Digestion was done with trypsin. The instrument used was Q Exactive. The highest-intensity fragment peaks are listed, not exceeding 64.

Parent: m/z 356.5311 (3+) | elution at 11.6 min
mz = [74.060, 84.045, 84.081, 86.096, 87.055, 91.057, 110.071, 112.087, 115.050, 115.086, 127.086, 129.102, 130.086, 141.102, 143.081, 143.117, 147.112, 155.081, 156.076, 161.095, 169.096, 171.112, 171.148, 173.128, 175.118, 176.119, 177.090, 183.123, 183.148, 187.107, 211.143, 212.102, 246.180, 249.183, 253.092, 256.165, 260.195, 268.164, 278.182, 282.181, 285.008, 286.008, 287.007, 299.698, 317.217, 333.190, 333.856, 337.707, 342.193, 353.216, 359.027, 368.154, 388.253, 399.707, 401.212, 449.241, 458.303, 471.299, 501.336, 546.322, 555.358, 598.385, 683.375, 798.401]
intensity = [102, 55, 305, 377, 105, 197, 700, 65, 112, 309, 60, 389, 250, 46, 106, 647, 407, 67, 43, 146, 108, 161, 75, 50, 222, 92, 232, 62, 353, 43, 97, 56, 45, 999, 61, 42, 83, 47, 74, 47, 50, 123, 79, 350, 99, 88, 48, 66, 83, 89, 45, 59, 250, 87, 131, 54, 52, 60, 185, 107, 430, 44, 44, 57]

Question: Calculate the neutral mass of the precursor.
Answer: Evaluating 3 × (m/z − 1.00728) gives 1066.571 Da.

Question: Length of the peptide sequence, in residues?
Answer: Its length is 10 residues.

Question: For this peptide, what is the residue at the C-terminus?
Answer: Lysine, symbol K.

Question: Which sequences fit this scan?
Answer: AVVDHTQGLK
Conf.: 99%

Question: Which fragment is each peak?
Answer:
110.071: imm H
143.117: a2
147.112: y1
129.102: y1-H2O
86.096: imm L/I
84.081: imm K-NH3
130.086: y1-NH3
171.112: b2
546.322: y5
74.060: y1^2+
317.217: y3
333.190: y6-H2O^2+
399.707: y7^2+
260.195: y2
342.193: y6^2+
798.401: y7
84.045: imm Q-NH3
449.241: y8^2+
683.375: y6

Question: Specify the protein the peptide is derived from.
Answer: Putative ABC transporter, periplasmic substrate-binding protein, MCE domain-containing (NITMOv2_1751, A0A0K2GB24), residues 47 to 56.

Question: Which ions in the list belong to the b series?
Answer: b2.

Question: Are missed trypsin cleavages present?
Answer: No missed sites.

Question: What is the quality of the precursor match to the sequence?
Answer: Theoretical m/z = 356.5330, thus error = -5.3 ppm.